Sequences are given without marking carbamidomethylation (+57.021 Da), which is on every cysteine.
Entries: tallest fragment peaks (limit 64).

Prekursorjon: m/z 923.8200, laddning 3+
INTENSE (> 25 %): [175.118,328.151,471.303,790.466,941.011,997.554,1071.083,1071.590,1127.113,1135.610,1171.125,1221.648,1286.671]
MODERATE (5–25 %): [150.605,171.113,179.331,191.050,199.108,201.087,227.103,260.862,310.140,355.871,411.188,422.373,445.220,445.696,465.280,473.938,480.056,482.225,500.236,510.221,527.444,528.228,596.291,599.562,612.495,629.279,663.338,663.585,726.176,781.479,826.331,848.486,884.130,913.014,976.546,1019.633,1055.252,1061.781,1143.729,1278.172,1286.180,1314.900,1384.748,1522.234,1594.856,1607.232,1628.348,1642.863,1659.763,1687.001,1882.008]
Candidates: {"TPETAEFLGEDLLQVEQRLEPAKR": "fairly confident"}
Molecular formula: C121H197N33O41
Theoretical neutral mass: 2768.4345 Da
Taxon: Homo sapiens
Measured neutral mass: 2768.438 Da
Order not shown by the fragments: T1-P2, G9-D11, L12-E20, P21-K23
What each peak is: a2 171.113; y1 175.118; b2 199.108; internal AE 201.087; internal PE 227.103; b3-18 310.140; b3 328.151; b4-18 411.188; y4 471.303; b5-18 482.225; b5 500.236; internal PETAE 528.228; b6 629.279; y13^2+ 790.466; y16^2+ 941.011; y17^2+ 997.554; y18^2+ 1071.083; y18^2+ isotope 1071.590; y19^2+ 1135.610; y20^2+ 1171.125; y21^2+ 1221.648; y22^2+ 1286.180; y22^2+ isotope 1286.671

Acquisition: This one is from Homo sapiens. Sample details: clinical group: histologically normal; time: fetal; material: ovary; extract: basic reversed-phase peptide fractionation; method: basic reversed-phase fractionation, LTQ Orbitrap Elite; fraction: 09. Cleaved with trypsin. The data were collected using HCD fragmentation.